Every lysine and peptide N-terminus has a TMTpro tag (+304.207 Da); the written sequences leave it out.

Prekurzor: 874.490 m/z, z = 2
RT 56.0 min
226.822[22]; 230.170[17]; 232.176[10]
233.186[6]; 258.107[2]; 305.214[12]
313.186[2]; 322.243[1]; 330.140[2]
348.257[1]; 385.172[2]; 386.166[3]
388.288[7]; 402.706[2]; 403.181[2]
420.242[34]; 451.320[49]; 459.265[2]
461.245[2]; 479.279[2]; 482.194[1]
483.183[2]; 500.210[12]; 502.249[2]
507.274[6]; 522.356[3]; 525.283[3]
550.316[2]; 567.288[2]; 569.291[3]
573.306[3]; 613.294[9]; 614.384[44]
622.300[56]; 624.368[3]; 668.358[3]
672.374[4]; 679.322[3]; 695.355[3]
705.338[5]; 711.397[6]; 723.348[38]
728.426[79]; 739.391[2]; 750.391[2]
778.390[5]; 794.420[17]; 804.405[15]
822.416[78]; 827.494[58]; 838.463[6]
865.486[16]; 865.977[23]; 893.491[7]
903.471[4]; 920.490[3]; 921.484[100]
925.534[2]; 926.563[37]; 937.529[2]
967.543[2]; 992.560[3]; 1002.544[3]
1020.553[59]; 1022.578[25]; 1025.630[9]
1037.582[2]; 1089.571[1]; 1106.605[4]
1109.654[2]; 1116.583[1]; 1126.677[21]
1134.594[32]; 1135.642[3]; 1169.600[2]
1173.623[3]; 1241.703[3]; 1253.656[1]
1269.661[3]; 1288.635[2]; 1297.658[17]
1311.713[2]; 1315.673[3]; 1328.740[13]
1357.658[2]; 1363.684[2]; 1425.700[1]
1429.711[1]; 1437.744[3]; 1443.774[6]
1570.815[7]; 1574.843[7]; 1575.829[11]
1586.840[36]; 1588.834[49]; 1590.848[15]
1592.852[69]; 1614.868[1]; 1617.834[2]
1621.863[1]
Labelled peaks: [(305.214, "whole tag"), (313.186, "int VVN"), (403.181, "int SDTV"), (420.242, "b1"), (451.320, "y1"), (479.279, "a2"), (507.274, "b2"), (614.384, "y2"), (622.300, "b3"), (695.355, "a4"), (705.338, "b4-H2O"), (711.397, "y3-NH3"), (723.348, "b4"), (728.426, "y3"), (794.420, "a5"), (804.405, "b5-H2O"), (822.416, "b5"), (827.494, "y4"), (865.486, "precursor-H2O^2"), (865.977, "precursor-NH3^2"), (893.491, "a6"), (903.471, "b6-H2O"), (921.484, "b6"), (926.563, "y5"), (992.560, "a7"), (1002.544, "b7-H2O"), (1020.553, "b7"), (1025.630, "y6"), (1106.605, "a8"), (1109.654, "y7-NH3"), (1116.583, "b8-H2O"), (1126.677, "y7"), (1134.594, "b8"), (1241.703, "y8"), (1269.661, "a9"), (1297.658, "b9"), (1311.713, "y9-NH3"), (1328.740, "y9")]
Peptide: DSDTVVVNYK
Certainty: 0.99
Share of listed intensity explained: 67%
Backbone bonds with an ion: 9 of 9
Precursor neutral mass: 1746.965 Da

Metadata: Protease for the digest: trypsin. The spectra were recorded on Orbitrap Fusion Lumos.